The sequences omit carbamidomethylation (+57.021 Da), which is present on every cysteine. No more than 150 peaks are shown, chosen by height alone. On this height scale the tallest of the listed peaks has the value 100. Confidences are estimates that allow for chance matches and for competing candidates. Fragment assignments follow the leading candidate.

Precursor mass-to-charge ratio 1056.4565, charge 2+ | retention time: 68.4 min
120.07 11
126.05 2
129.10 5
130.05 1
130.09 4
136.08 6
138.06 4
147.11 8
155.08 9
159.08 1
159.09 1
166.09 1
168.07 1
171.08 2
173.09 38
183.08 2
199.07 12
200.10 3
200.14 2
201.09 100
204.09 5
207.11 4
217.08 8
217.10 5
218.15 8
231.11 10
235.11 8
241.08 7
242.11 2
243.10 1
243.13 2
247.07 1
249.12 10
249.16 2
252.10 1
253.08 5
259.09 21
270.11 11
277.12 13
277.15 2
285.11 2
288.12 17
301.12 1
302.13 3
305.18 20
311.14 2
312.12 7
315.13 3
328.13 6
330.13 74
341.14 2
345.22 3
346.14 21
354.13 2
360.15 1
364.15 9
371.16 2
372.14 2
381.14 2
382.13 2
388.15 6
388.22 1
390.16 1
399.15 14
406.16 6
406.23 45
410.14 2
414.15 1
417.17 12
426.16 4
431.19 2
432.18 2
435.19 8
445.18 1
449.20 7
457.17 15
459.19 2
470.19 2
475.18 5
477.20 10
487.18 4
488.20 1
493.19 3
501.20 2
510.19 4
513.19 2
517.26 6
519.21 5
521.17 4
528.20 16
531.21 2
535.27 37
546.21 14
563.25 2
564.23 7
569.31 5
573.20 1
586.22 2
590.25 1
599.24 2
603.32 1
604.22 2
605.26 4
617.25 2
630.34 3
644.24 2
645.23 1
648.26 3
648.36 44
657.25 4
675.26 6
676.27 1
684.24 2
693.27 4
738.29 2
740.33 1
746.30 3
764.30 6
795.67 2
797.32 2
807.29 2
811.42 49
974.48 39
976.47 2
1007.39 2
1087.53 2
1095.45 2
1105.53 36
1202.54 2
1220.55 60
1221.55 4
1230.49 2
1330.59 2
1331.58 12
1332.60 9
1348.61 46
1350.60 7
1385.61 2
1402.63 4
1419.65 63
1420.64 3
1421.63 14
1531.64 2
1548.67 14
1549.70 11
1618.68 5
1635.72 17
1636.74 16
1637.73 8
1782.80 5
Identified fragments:
m/z 129.10: y1-H2O+
m/z 130.09: y1-NH3+
m/z 136.08: imm(Y)
m/z 147.11: y1+
m/z 159.08: SA internal
m/z 173.09: a2+
m/z 183.08: b2-H2O+
m/z 199.07: SE-H2O internal
m/z 200.10: AQ internal
m/z 200.14: y2-H2O+
m/z 201.09: b2+
m/z 207.11: FS-CO internal
m/z 217.08: SE internal
m/z 218.15: y2+
m/z 235.11: FS internal
m/z 243.13: LE internal
m/z 247.07: DM internal
m/z 249.12: EF-CO internal
m/z 270.11: SEA-H2O internal
m/z 277.12: EF internal
m/z 288.12: SEA internal
m/z 302.13: a3+
m/z 305.18: y3+
m/z 312.12: b3-H2O+
m/z 315.13: AQD internal
m/z 330.13: b3+
m/z 346.14: EFS-H2O internal
m/z 364.15: EFS internal
m/z 388.15: EEF-H2O internal
m/z 388.22: y4-H2O+
m/z 406.16: EEF internal
m/z 406.23: y4+
m/z 410.14: DMY internal
m/z 435.19: FSEA internal
m/z 449.20: a4+
m/z 459.19: b4-H2O+
m/z 477.20: b4+
m/z 517.26: y5-H2O+
m/z 535.27: y5+
m/z 546.21: b5-H2O+
m/z 564.23: b5+
m/z 573.20: DMYY internal
m/z 630.34: y6-H2O+
m/z 648.36: y6+
m/z 675.26: b6-H2O+
m/z 693.27: b6+
m/z 746.30: b7-H2O+
m/z 764.30: b7+
m/z 811.42: y7+
m/z 974.48: y8+
m/z 1007.39: b9+
m/z 1105.53: y9+
m/z 1202.54: y10-H2O+
m/z 1220.55: y10+
m/z 1221.55: y10+ iso1
m/z 1330.59: y11-H2O+
m/z 1331.58: y11-NH3+
m/z 1332.60: y11-NH3+ iso1
m/z 1348.61: y11+
m/z 1402.63: y12-NH3+
m/z 1419.65: y12+
m/z 1420.64: y12+ iso1
m/z 1618.68: y14-NH3+
m/z 1635.72: y14+
m/z 1782.80: y15+
Proposed peptides:
- AEEFSEAQDMYYLETSAK (prob. 99%)
PTMs: none | Bonds covered: 16 of 17 | Measured neutral mass: 2110.898 Da | Residues whose order the peaks leave open: A1-E2

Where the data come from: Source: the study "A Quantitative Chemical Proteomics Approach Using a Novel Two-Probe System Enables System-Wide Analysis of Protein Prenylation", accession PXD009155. Species in the dataset: Homo sapiens and Mus musculus. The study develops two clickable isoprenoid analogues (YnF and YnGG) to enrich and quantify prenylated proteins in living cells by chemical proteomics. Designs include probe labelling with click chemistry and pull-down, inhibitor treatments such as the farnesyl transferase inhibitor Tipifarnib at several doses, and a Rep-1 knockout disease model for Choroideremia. Enzyme used for proteolysis: trypsin. The mass spectrometer used for acquisition was Q Exactive.